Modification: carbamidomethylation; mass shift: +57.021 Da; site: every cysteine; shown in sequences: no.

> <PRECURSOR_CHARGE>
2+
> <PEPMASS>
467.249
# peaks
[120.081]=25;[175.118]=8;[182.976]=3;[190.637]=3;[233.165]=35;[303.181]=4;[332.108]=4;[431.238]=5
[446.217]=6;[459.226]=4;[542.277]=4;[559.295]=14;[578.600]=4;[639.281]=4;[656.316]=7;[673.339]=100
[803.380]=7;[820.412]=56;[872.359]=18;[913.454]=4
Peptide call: IFNQQQR
Estimated confidence: 0.99
PTMs: none; Theoretical neutral mass: 932.4828 Da; Explained intensity: 84%; Backbone bonds with an ion: 6 of 6; Protein: Hsp70-binding protein 1 (LOC113495605, A0A7E5VPK9); Position in protein: 342-348; Neutral mass: 932.483 Da; Order not shown by the fragments: none
Fragment matches: 120.08 -> immonium F, 175.12 -> y_1, 233.17 -> a_2, 303.18 -> y_2, 431.24 -> y_3, 542.28 -> y_4-NH3, 559.30 -> y_4, 656.32 -> y_5-NH3, 673.34 -> y_5, 803.38 -> y_6-NH3, 820.41 -> y_6

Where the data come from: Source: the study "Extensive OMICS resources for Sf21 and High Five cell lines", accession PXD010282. Species listed for the study: Spodoptera frugiperda and Trichoplusia ni. Protease for the digest: trypsin. Fragment m/z values are singly charged equivalents where a charge could be assigned, and as recorded otherwise.